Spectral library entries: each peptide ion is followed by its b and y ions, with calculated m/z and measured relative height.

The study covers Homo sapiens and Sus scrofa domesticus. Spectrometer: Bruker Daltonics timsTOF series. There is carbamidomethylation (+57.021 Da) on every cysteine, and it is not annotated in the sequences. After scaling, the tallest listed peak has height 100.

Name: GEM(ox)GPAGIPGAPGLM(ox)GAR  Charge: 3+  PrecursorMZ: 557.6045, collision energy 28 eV
303.18 97 y3
359.19 100 y7^2+
394.71 95 y8^2+
717.37 68 y7
845.43 42 y9
883.40 48 b10
954.43 53 b11

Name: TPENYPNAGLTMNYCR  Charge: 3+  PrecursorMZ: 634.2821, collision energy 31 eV
199.11 75 b2
335.15 45 y2
372.15 72 y5^2+
442.19 23 b4
498.21 29 y3
543.25 65 y9^2+
605.26 71 b5
612.26 91 y4
743.30 91 y5
816.35 60 b7
844.34 100 y6
887.39 8 b8
944.41 57 b9
957.43 55 y7
1014.45 57 y8
1085.49 40 y9
1158.54 63 b11

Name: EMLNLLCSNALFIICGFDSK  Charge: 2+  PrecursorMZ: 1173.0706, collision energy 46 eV
349.17 100 y3
374.17 21 b3
488.22 80 b4
553.26 39 y5
601.30 63 b5
713.29 59 y6
714.39 26 b6
826.38 39 y7
939.46 70 y8
961.45 18 b8
1075.49 49 b9
1086.53 69 y9
1199.61 50 y10
1259.61 76 b11
1270.65 10 y11
1384.69 64 y12

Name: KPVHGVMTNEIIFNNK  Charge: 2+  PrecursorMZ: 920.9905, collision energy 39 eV
325.22 38 b3
375.20 44 y3
462.28 38 b4
522.27 100 y4
618.37 64 b6
635.35 46 y5
748.44 18 y6
1092.57 23 y9
1206.63 18 b11

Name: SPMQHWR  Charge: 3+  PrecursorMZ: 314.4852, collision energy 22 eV
249.63 66 y3^2+
361.20 91 y2
379.18 59 y5^2+
498.26 100 y3
626.32 98 y4
757.36 76 y5
767.33 22 b6

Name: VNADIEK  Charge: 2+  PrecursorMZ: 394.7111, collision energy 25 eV
276.16 91 y2
389.24 100 y3
400.18 50 b4
504.27 93 y4
575.30 87 y5
689.35 94 y6

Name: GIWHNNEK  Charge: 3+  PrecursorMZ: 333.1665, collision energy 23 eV
276.16 34 y2
321.15 65 y5^2+
390.20 27 y3
414.19 100 y6^2+
504.24 30 y4
641.30 72 y5

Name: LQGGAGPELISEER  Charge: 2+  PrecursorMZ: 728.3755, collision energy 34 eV
299.17 83 b3
356.19 87 b4
484.25 82 b6
520.24 69 y4
633.32 99 y5
746.40 35 y6
875.45 56 y7
936.51 69 b10
972.50 54 y8
1029.52 32 y9
1100.56 100 y10
1157.58 48 y11
1214.60 52 y12